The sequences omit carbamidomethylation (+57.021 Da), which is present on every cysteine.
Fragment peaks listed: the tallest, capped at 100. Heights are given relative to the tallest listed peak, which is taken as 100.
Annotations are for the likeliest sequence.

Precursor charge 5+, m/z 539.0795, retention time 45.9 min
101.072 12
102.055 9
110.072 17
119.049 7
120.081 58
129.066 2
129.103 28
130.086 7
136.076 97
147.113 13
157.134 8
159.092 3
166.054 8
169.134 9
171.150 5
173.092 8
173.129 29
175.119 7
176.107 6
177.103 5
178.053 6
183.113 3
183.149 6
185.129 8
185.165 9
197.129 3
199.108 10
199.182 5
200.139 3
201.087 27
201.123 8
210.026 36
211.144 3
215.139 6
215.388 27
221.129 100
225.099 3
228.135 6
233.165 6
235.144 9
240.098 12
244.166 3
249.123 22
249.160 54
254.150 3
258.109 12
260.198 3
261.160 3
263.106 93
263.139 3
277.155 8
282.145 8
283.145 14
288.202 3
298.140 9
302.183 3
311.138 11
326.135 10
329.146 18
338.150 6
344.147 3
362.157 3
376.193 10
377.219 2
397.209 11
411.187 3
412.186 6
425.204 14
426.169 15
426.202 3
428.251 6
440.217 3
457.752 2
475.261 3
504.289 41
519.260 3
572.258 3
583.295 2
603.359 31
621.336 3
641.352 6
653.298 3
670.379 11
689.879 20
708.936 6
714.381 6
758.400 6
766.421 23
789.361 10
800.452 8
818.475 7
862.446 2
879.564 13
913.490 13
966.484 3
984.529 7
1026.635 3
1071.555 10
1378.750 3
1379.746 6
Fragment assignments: 101.072 is imm. Q; 102.055 is imm. E; 110.072 is imm. H; 120.081 is imm. F; 129.103 is y1-H2O; 130.086 is y1-NH3; 136.076 is imm. Y; 147.113 is y1; 221.129 is a2; 249.123 is b2; 302.183 is y5++; 311.138 is internal AEQ-H2O; 329.146 is internal AEQ; 344.147 is internal SHH-H2O; 362.157 is internal SHH; 412.186 is b3; 504.289 is y4; 603.359 is y5; 641.352 is y11++; 689.879 is y12++; 766.421 is y6; 913.490 is y7; 984.529 is y8; 1071.555 is y9; 1378.750 is y12
Candidates:
1) TFYIAEQVSHHPPISAFYVSNRK 99%
Modifications: none
Error: +0.2 ppm
Matched intensity: 45%
Backbone bonds with an ion: 11 of 22
From protein: Oxysterol-binding protein-related protein 8 (OSBPL8, Q9BZF1)
Organism: Homo sapiens
Precursor neutral mass: 2690.361 Da

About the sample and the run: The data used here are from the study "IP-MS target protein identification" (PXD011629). Conditions of this sample: material: SDS-PAGE gel band of immunoprecipitate; treatment: immunoprecipitation with monoclonal antibody; extract: antibody pull-down, in-gel digest. The protease here was trypsin. Fragmented by HCD.